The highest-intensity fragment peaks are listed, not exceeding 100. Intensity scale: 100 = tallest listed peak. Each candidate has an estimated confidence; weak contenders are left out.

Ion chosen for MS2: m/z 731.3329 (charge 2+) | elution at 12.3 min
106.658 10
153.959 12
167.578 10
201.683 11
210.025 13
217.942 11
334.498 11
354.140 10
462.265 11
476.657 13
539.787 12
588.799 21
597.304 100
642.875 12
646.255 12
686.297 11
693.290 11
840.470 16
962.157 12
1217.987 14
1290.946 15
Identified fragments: nothing assigned
Proposed sequence: unknown
Precursor neutral mass: 1460.651 Da

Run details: The study covers Homo sapiens and Mus musculus. The proteins had been digested by trypsin. The instrument in this experiment was Q Exactive.